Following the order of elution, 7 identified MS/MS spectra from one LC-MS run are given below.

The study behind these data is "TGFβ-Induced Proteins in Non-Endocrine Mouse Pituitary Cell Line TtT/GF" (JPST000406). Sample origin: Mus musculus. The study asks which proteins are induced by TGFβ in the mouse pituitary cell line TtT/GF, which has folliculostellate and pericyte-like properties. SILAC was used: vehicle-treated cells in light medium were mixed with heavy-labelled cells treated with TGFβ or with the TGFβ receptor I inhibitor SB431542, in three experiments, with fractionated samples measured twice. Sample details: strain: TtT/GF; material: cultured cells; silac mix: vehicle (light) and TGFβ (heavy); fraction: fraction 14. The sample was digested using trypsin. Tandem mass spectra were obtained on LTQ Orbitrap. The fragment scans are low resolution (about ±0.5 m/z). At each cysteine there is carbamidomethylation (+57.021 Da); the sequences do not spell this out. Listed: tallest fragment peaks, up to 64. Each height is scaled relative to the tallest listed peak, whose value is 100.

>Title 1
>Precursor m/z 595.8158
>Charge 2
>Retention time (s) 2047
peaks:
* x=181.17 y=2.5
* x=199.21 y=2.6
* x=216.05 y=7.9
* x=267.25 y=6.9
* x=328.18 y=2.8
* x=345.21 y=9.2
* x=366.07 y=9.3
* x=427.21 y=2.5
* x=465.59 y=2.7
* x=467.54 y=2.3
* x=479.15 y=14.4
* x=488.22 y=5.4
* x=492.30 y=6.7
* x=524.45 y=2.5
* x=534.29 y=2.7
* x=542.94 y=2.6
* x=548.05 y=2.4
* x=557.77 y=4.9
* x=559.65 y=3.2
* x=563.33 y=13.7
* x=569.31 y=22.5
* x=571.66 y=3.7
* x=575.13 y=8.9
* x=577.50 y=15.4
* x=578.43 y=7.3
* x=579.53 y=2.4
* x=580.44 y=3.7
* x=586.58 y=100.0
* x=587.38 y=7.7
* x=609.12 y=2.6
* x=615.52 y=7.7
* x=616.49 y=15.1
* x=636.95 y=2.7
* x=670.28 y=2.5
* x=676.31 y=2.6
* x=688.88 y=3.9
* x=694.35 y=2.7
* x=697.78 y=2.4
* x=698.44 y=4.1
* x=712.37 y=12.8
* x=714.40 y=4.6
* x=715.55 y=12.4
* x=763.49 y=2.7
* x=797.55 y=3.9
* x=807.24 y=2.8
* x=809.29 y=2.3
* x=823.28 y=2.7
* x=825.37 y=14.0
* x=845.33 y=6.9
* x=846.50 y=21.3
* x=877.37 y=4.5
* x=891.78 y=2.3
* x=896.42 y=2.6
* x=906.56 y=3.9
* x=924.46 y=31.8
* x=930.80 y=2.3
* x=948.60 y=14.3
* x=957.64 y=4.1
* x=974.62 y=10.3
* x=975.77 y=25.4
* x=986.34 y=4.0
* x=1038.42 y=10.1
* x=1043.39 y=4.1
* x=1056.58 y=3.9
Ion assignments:
267.25	y2
366.07	y3
479.15	y4
616.49	y5
715.55	y6
846.50	y7
975.77	y8
216.05	b2
345.21	b3
575.13	b5
712.37	b6
825.37	b7
924.46	b8
1038.42	b9
698.44	y6-NH3
957.64	y8-H2O
199.21	b2-NH3
328.18	b3-NH3
694.35	b6-H2O
906.56	b8-H2O
586.58	prec-H2O++
Sequence: SQEMVHLVNK(+6)
Match probability: 99%
Lower-ranked matches: nothing close
Precursor error: -4.2 ppm; Intensity explained: 60%

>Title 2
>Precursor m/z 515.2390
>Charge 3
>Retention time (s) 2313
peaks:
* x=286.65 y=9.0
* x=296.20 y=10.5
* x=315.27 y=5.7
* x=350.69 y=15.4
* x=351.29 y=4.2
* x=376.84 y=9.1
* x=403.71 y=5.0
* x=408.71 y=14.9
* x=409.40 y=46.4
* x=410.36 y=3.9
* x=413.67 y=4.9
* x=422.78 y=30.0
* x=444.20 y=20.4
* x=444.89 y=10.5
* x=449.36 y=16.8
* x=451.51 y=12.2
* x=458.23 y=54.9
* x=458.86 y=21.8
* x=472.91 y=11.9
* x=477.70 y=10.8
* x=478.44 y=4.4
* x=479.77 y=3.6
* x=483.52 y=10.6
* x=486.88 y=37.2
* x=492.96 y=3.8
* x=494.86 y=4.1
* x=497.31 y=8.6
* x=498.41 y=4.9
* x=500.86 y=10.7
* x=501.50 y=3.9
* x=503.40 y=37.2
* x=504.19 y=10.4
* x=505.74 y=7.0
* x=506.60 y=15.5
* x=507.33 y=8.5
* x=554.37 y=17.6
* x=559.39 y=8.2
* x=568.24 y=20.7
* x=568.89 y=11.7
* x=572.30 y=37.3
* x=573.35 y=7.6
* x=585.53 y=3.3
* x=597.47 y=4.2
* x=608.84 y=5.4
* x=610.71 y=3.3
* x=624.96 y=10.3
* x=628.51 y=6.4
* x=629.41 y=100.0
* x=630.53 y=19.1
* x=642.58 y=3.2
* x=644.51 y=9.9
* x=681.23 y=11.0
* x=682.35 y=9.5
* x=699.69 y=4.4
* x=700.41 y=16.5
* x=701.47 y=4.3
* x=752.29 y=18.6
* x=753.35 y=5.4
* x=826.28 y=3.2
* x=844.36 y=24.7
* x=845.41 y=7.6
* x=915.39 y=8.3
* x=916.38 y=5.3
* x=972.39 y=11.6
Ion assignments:
296.20	y2
409.40	y3
572.30	y4
286.65	y4++
629.41	y5
315.27	y5++
700.41	y6
350.69	y6++
844.36	b8
422.78	b8++
915.39	b9
458.23	b9++
972.39	b10
486.88	b10++
568.24	b11++
624.96	b12++
554.37	y4-H2O
413.67	b8-H2O++
449.36	b9-H2O++
477.70	b10-H2O++
559.39	b11-H2O++
410.36	y3 M+1
573.35	y4 M+1
630.53	y5 M+1
701.47	y6 M+1
845.41	b8 M+1
916.38	b9 M+1
Sequence: YPHCTGGAAGYIDR(+6)
Match probability: 99%
Lower-ranked matches: nothing close
Precursor error: -1.9 ppm; Intensity explained: 61%

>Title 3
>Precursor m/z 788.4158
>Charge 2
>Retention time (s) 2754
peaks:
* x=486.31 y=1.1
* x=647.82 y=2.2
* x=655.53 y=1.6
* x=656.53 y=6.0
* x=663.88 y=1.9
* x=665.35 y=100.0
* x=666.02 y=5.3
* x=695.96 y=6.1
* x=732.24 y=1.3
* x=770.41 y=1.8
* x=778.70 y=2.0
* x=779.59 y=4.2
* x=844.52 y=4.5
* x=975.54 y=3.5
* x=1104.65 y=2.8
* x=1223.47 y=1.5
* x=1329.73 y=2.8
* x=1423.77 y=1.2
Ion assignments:
844.52	y8
975.54	y9
1104.65	y10
1329.73	y12
665.35	y12++
1423.77	b13
656.53	y12-H2O++
779.59	prec-H2O++
Sequence: FVPQEMGPHTVTVK(+6)
Match probability: 90%
Lower-ranked matches: nothing close
Precursor error: -3.3 ppm; Intensity explained: 83%

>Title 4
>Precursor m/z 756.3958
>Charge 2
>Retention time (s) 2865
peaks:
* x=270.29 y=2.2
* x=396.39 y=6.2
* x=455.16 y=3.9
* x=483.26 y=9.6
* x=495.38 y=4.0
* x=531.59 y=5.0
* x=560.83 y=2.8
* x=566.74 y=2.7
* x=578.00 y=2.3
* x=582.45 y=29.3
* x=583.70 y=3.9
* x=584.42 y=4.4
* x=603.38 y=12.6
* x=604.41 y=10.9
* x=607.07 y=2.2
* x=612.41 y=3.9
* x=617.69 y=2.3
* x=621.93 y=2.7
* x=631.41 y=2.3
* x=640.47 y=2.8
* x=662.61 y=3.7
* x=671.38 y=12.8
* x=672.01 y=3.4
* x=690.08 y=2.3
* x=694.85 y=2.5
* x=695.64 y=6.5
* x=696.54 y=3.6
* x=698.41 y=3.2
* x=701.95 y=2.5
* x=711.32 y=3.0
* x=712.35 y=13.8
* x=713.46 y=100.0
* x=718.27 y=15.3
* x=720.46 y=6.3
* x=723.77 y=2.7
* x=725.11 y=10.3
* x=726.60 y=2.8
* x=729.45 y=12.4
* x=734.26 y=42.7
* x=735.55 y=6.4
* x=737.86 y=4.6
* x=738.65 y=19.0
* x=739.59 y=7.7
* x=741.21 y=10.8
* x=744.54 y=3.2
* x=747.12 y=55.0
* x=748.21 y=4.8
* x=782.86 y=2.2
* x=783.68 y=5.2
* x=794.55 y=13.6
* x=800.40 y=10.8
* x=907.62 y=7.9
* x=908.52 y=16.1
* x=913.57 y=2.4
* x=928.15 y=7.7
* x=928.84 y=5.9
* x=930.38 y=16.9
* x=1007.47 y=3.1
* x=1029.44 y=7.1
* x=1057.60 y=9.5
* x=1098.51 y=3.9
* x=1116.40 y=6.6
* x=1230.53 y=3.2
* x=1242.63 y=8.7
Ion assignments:
396.39	y3
495.38	y4
582.45	y5
729.45	y6
800.40	y7
1057.60	y9
1242.63	y11
621.93	y11++
671.38	y12++
270.29	b3
455.16	b5
712.35	b7
930.38	b9
1230.53	b12
711.32	y6-H2O
913.57	b9-NH3
1098.51	b11-H2O
747.12	prec-H2O++
Sequence: VAVGQEQAFSVNTR(+6)
Match probability: 99%
Lower-ranked matches: nothing close
Precursor error: -4.3 ppm; Intensity explained: 33%

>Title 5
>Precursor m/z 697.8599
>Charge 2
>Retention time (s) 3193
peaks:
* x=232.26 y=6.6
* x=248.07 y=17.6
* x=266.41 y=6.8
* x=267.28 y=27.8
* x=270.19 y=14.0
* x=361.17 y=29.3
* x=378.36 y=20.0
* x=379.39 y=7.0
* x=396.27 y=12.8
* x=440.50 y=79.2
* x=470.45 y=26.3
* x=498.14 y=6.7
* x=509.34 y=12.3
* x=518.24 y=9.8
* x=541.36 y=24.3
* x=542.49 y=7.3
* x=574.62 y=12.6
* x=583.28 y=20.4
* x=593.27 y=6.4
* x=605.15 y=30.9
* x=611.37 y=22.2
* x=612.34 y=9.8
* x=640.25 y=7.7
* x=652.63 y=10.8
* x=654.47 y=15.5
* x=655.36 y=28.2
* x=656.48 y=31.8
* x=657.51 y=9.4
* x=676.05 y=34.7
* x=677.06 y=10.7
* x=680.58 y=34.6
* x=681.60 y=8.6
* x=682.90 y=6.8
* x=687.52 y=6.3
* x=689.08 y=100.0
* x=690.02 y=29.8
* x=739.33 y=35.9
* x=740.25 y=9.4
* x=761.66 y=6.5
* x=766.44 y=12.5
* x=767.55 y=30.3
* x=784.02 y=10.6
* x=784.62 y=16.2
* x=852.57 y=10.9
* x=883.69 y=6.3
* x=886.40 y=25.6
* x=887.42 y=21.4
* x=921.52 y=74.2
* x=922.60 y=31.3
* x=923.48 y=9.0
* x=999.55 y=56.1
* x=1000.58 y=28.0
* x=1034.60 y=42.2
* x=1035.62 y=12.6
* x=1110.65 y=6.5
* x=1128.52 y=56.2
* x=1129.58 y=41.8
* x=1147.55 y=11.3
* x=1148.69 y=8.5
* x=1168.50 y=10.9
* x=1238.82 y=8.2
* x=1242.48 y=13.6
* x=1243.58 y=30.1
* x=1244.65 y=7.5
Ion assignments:
267.28	y2
396.27	y3
509.34	y4
656.48	y5
921.52	y7
1034.60	y8
1147.55	y9
574.62	y9++
654.47	y10++
248.07	b2
361.17	b3
611.37	b5
739.33	b6
886.40	b7
999.55	b8
1128.52	b9
1242.48	b10
766.44	y6-H2O
593.27	b5-H2O
1110.65	b9-H2O
583.28	a5
689.08	prec-H2O++
612.34	b5 M+1
657.51	y5 M+1
740.25	b6 M+1
922.60	y7 M+1
1000.58	b8 M+1
1035.62	y8 M+1
1129.58	b9 M+1
1148.69	y9 M+1
Sequence: SCLLHQFIENK(+6)
Match probability: 99%
Lower-ranked matches: nothing close
Precursor error: -4.8 ppm; Intensity explained: 58%

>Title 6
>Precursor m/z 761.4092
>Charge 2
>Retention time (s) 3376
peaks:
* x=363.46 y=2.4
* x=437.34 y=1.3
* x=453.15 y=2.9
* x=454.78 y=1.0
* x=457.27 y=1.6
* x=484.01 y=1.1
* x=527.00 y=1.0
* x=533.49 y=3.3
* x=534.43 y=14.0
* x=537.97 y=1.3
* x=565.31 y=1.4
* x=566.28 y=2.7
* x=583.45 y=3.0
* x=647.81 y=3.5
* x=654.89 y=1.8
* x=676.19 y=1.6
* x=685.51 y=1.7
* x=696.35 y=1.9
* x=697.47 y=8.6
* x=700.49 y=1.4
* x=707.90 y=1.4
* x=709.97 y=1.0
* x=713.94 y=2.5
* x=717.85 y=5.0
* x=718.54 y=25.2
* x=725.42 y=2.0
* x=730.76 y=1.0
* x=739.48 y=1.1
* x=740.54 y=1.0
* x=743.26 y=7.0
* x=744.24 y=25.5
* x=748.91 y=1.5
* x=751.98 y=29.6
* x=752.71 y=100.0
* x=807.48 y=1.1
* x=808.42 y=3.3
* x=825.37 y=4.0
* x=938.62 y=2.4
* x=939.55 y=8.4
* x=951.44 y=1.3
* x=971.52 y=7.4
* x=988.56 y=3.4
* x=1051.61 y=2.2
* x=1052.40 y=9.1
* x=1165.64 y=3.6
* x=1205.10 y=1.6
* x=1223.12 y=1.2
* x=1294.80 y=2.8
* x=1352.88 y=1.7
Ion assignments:
437.34	y3
534.43	y4
939.55	y7
1165.64	y9
1294.80	y10
647.81	y10++
583.45	b5
988.56	b8
453.15	b4-NH3
566.28	b5-NH3
971.52	b8-NH3
697.47	y5 or b6
752.71	prec-H2O++
Sequence: QVEILNQYPHFK(+6)
Match probability: 99%
Lower-ranked matches: nothing close
Precursor error: -2.9 ppm; Intensity explained: 51%

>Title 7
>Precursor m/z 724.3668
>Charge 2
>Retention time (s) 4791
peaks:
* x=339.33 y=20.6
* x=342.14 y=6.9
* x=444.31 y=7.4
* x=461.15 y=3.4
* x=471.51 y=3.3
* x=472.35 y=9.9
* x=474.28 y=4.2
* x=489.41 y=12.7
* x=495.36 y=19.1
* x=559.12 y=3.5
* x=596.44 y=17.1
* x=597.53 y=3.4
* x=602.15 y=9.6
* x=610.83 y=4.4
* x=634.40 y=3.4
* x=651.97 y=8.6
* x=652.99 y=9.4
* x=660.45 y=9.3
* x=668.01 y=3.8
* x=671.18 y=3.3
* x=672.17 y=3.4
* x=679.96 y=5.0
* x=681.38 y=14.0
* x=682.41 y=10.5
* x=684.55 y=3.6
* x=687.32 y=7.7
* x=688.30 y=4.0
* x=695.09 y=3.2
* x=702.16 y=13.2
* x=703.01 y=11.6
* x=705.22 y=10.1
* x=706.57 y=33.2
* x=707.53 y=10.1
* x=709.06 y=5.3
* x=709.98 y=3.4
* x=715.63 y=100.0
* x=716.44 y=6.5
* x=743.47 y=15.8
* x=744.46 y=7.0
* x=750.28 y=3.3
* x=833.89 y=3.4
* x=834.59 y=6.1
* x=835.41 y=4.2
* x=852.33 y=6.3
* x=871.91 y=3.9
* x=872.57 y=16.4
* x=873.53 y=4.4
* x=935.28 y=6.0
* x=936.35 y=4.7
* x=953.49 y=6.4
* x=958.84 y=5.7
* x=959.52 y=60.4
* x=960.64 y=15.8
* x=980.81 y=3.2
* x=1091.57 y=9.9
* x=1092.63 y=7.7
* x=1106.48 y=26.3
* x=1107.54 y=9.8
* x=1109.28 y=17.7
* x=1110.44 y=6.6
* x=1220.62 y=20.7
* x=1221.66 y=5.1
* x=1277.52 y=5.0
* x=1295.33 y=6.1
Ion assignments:
339.33	y2
495.36	y4
596.44	y5
743.47	y6
872.57	y7
959.52	y8
1106.48	y9
1220.62	y10
610.83	y10++
660.45	y11++
342.14	b4
489.41	b5
705.22	b7
852.33	b8
953.49	b9
472.35	b5-NH3
687.32	b7-H2O
1091.57	b11-H2O
1277.52	b12-H2O
461.15	a5
715.63	prec-H2O++
597.53	y5 M+1
744.46	y6 M+1
873.53	y7 M+1
960.64	y8 M+1
1107.54	y9 M+1
1221.66	y10 M+1
Sequence: AGVNFSEFTGVWK(+6)
Match probability: 99%
Lower-ranked matches: nothing close
Precursor error: -3.3 ppm; Intensity explained: 62%